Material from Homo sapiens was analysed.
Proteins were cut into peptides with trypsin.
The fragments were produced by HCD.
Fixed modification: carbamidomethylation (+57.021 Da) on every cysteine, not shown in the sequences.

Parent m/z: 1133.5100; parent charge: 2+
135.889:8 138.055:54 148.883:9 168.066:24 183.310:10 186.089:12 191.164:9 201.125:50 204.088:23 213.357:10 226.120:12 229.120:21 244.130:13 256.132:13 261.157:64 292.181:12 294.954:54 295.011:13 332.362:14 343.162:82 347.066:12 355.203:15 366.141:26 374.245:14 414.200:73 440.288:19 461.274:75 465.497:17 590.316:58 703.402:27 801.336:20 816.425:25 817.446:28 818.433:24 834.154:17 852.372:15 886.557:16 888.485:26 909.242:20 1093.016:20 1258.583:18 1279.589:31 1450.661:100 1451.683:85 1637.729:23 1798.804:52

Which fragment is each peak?
internal-NA (186.089) | a2+ (201.125) | b2+ (229.120) | y2-NH3+ (244.130) | y2+ (261.157) | b3+ (343.162) | y3+ (374.245) | b4+ (414.200) | y4+ (461.274) | y5+ (590.316) | y6+ (703.402) | b8+ (801.336) | y7+ (817.446) | y8+ (888.485) | y11+ (1279.589)

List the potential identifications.
DINASENGSVM[Oxidation]DEANLESLNK (prob. 90%)

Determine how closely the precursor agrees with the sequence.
-0.5 ppm, based on a calculated m/z of 1133.5106.

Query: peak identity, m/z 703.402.
The peak at m/z 703.402 is the ion y6+, which here means the last 6 residues (LESLNK), charge 1+.